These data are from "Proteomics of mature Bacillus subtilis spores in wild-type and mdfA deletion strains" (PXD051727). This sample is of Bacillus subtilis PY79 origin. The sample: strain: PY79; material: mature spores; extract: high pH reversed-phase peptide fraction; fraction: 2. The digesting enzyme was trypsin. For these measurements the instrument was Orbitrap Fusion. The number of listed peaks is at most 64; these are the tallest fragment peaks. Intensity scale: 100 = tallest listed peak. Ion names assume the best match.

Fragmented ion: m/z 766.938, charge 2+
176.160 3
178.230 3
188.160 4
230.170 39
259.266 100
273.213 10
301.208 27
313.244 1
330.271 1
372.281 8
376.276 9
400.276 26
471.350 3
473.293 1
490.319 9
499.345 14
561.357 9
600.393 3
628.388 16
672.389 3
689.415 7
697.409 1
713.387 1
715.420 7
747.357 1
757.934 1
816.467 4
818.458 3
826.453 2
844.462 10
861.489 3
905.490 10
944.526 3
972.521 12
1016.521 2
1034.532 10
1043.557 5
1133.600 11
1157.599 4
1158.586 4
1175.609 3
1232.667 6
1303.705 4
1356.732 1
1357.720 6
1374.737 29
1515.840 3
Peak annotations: [(230.170, "tag ion"), (273.213, "a1+"), (301.208, "b1+"), (372.281, "a2+"), (376.276, "y1+"), (400.276, "b2+"), (471.350, "a3+"), (473.293, "y2-NH3+"), (490.319, "y2+"), (499.345, "b3+"), (561.357, "y3+"), (600.393, "a4+"), (628.388, "b4+"), (672.389, "y4-NH3+"), (689.415, "y4+"), (697.409, "b5-H2O+"), (715.420, "b5+"), (757.934, "precursor-H2O++"), (816.467, "a6+"), (818.458, "y5+"), (826.453, "b6-H2O+"), (844.462, "b6+"), (905.490, "y6+"), (944.526, "a7+"), (972.521, "b7+"), (1016.521, "y7-H2O+"), (1034.532, "y7+"), (1043.557, "b8+"), (1133.600, "y8+"), (1157.599, "b9+"), (1232.667, "y9+")]
Rank 1: (tmt)-AVVESEQANK(tmt)
Conf.: confident
Explained intensity: 62%; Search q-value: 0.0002; Protein: Small ribosomal subunit protein bS1 homolog (ypfD, P38494); Measured neutral mass: 1531.861 Da; Order taken from the database: none